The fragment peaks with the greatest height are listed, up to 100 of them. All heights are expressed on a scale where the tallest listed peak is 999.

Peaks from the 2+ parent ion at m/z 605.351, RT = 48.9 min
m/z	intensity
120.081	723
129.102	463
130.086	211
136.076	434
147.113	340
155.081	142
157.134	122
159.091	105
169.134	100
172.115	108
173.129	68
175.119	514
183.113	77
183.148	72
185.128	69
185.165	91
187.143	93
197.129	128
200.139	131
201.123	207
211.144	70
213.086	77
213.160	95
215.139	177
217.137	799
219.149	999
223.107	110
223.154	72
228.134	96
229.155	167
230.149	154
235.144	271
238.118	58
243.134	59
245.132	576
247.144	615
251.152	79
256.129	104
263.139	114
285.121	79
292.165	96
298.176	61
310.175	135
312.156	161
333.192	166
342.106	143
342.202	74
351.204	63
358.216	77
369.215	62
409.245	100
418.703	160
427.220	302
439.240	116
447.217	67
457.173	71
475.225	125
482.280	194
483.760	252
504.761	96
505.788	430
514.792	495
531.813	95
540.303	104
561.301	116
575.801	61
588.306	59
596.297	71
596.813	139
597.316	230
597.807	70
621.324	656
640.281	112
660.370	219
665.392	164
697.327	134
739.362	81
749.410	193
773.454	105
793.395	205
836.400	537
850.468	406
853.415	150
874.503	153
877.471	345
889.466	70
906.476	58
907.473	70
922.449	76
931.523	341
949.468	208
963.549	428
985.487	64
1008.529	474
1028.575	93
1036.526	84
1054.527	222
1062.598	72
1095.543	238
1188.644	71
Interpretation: FVITKPDVYK [99%]
Molecular formula: C59H92N12O15 | Calculated mass: 1208.6805 Da | Matched intensity: 31% | Backbone bonds with an ion: 7 of 9 | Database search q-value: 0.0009 | Neutral mass: 1208.687 Da | Peptide ends: one end was not made by the enzyme
Fragment annotation:
y1	147.113
y2	310.175
y3	409.245
y5	621.324
y7	850.468
y8	963.549
y8++	482.280
y9++	531.813
b2	247.144
y1-H2O	129.102
y1-NH3	130.086
y2-H2O	292.165
a2	219.149
internal PDV	312.156
imm(F)	120.081
imm(Y)	136.076

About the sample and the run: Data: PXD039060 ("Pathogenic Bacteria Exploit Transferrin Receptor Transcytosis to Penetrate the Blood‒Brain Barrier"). The sample is from Homo sapiens. Recorded for this sample: strain: HBMEC (human brain microvascular endothelial cells). Digestion enzyme: trypsin. Acquired on Q Exactive HF with HCD.